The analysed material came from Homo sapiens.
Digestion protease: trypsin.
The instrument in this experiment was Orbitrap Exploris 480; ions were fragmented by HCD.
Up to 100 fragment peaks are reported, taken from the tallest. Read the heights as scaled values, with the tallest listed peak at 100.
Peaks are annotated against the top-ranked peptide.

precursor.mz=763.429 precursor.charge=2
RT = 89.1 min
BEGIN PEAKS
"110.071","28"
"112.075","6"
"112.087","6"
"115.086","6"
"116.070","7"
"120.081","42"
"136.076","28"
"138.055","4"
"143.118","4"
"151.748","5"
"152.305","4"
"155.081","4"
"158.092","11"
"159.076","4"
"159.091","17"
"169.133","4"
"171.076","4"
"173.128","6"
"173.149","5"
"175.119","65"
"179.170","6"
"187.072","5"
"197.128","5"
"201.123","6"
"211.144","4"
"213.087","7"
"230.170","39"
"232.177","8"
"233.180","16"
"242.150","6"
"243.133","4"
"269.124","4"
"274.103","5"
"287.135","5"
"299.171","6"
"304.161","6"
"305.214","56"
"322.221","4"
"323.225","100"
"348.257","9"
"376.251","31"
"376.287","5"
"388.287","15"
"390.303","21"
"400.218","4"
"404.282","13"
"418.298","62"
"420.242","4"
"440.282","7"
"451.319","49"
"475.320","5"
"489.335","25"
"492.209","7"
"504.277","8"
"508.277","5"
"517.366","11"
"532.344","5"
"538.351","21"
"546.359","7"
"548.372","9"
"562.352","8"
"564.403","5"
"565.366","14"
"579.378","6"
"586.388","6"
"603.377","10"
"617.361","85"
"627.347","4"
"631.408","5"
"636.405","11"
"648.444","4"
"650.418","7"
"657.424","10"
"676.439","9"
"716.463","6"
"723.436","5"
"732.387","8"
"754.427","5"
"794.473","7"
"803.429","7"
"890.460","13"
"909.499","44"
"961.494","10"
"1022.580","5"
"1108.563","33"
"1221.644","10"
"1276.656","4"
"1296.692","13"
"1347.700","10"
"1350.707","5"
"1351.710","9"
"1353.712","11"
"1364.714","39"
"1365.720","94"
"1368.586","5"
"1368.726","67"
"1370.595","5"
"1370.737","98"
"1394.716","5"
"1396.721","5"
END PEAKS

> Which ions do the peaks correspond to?
112.087 [imm(R-NH3)], 120.081 [imm(F)], 158.092 [y1-NH3], 175.119 [y1], 274.103 [internal-SAD], 287.135 [y2-NH3], 304.161 [y2], 305.214 [cleaved tag], 390.303 [a1], 400.218 [y3-NH3], 418.298 [b1], 504.277 [y4], 565.366 [b2], 617.361 [y5], 636.405 [b3], 723.436 [b4], 732.387 [y6], 754.427 [precursor-H2O++], 794.473 [b5], 803.429 [y7], 890.460 [y8], 909.499 [b6], 961.494 [y9], 1022.580 [b7], 1108.563 [y10]

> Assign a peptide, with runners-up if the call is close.
* [+304.2071]-LFASADISLER, 99%

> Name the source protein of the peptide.
Gasdermin-E (GSDME, O60443), residues 451 to 461.

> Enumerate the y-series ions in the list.
y1, y2, y4, y5, y6, y7, y8, y9 and y10.